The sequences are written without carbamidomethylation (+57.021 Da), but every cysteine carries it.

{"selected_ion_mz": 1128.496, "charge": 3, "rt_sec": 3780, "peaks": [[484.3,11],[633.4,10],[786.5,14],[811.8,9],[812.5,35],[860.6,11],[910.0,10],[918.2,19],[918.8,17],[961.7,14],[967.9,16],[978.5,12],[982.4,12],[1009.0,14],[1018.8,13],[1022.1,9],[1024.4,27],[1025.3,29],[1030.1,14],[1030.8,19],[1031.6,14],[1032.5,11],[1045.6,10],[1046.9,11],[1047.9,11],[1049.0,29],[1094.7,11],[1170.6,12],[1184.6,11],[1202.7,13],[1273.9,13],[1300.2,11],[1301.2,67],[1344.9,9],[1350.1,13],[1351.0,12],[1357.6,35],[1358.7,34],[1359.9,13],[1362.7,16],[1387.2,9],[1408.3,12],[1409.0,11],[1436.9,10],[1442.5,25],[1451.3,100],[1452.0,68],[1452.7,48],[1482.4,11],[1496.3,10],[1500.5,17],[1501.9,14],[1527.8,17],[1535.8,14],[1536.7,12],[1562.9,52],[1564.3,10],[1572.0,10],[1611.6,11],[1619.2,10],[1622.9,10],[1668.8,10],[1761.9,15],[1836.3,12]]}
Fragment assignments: 1622.9 = y14, 811.8 = y14²⁺, 918.2 = y16²⁺, 982.4 = y17²⁺, 1030.8 = y18²⁺, 1300.2 = y22²⁺, 1357.6 = y23²⁺, 1500.5 = y26²⁺, 1535.8 = y27²⁺, 1024.4 = y27³⁺, 484.3 = b5, 1761.9 = b16, 961.7 = b17²⁺ or y25-H2O³⁺, 1047.9 = b19²⁺ or y28³⁺
Peptide candidates:
#1 ELAAVSVDCSEYPKPDCTAEDRPLCGSDNK: strong, 90%
Mods: only the fixed ones; Molecular formula: C138H219N39O54S3; Calculated mass: 3382.4752 Da; Explained intensity: 19%; Bond coverage: 9 of 29; Order not shown by the fragments: E1-A3, S6-V7, C9-Y12, P15-D16, C17-K30

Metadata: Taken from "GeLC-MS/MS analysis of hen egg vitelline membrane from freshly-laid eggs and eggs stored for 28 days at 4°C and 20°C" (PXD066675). This sample is of Gallus gallus origin. The study asks how the proteome of the hen egg vitelline membrane changes during 28 days of egg storage at 4 °C and at 20 °C. Membranes from freshly laid eggs and from stored eggs were pooled (six pools of four eggs per condition) and analysed by label-free GeLC-MS/MS in technical triplicate. The sample: strain: Lohmann Tradition laying hens; material: egg vitelline membrane; time: 28 days storage; treatment: storage at 20 °C. Protease: trypsin. Instrument | LTQ Orbitrap Velos. Fragment tolerance: 0.5 m/z.